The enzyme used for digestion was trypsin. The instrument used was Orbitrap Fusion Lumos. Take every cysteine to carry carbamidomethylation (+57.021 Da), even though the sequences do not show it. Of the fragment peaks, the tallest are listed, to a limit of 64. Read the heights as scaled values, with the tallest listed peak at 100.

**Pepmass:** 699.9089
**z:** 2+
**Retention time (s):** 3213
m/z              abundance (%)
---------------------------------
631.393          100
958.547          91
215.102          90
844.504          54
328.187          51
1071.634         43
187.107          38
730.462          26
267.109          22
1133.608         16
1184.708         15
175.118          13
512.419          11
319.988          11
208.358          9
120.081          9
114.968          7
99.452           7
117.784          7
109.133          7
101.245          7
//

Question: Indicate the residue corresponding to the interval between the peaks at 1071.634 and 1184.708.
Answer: Spacing 113.074 -> leucine or isoleucine (L/I), residue mass 113.084.

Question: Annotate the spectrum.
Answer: 120.081: F immonium, 175.118: y1, 187.107: a2, 215.102: b2, 328.187: b3, 631.393: y5, 730.462: y6, 844.504: y7, 958.547: y8, 1071.634: y9, 1184.708: y10

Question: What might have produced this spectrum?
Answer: DVLLNNVPVIFR (prob. 0.99)

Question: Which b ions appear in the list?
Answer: b2 and b3.

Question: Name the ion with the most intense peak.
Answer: The peak at m/z 631.393 comes from y5, that is, the last 5 residues (PVIFR), charge 1+.